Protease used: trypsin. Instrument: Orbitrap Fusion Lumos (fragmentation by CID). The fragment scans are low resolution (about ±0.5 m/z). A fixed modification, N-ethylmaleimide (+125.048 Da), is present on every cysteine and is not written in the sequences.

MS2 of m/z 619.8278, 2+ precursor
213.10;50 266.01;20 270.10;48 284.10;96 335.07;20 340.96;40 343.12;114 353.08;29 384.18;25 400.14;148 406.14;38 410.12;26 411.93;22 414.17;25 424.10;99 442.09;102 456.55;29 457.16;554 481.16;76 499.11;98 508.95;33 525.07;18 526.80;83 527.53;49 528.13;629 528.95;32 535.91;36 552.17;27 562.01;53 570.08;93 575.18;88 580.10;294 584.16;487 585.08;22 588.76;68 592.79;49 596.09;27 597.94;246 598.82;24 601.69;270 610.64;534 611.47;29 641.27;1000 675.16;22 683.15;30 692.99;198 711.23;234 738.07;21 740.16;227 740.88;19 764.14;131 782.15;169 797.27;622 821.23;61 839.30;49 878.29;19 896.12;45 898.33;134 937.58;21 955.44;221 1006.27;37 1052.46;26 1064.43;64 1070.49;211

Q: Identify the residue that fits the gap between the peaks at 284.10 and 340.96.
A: A gap of 56.86 fits glycine (G), residue mass 57.02.

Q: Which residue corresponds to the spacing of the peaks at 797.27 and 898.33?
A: They sit 101.06 apart, and that matches threonine (T) (residue mass 101.05).

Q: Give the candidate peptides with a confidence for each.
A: APDGTGVIAGGPAR - confident, 99%

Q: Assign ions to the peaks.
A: 266.01 -> b3-H2O, 284.10 -> b3, 340.96 -> b4, 343.12 -> y3, 400.14 -> y4, 414.17 -> a5, 424.10 -> b5-H2O, 442.09 -> b5, 457.16 -> y5, 481.16 -> b6-H2O, 499.11 -> b6, 526.80 -> y12-H2O++, 528.13 -> y6, 528.95 -> y6 isotope, 575.18 -> y13-H2O++, 580.10 -> b7-H2O, 584.16 -> y13++, 610.64 -> precursor-H2O++, 641.27 -> y7, 711.23 -> b8, 797.27 -> y9, 821.23 -> b10-H2O, 839.30 -> b10, 878.29 -> b11-H2O, 898.33 -> y10, 955.44 -> y11, 1052.46 -> y12-H2O, 1064.43 -> b13, 1070.49 -> y12

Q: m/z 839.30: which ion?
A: m/z 839.30 is identified as b10, representing the first 10 residues (APDGTGVIAG), charge 1+.

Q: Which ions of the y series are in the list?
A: y3, y4, y5, y6, y7, y9, y10, y11, y12 and y13.

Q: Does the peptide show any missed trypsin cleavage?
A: No site was missed.

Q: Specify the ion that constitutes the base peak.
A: Ion: y7. m/z: 641.27. Corresponds to the last 7 residues (IAGGPAR), charge 1+.